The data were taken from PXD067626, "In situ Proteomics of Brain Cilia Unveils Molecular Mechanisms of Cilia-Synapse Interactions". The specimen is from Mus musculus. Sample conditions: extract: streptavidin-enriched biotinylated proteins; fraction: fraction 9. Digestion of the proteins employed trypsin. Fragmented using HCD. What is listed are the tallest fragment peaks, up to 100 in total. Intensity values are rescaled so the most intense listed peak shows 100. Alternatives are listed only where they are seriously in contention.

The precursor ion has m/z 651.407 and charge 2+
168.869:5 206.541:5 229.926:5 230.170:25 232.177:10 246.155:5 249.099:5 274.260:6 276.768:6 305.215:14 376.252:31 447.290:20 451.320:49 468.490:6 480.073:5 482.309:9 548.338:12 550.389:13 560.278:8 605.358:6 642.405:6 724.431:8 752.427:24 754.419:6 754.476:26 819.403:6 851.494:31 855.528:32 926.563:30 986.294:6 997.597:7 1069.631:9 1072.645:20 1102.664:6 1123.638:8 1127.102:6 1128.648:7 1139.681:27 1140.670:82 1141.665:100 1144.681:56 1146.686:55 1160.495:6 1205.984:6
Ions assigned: 305.215 = intact tag; 376.252 = b1; 447.290 = b2; 451.320 = y1; 548.338 = b3; 550.389 = y2; 605.358 = b4; 642.405 = parent-H2O^2+; 724.431 = a5; 752.427 = b5; 754.476 = y4; 851.494 = b6; 855.528 = y5; 926.563 = y6
Top candidate: [+304.2071]-AATGFVK[+304.2071] - 99%
Chemical formula: C48[13C]14H102N10[15N]4O15; Monoisotopic mass: 1300.8000 Da; Matched intensity: 37%; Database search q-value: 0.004; Measured neutral mass: 1300.799 Da; Peptide ends: one end was not made by the enzyme; Order not fixed by the main ion series: none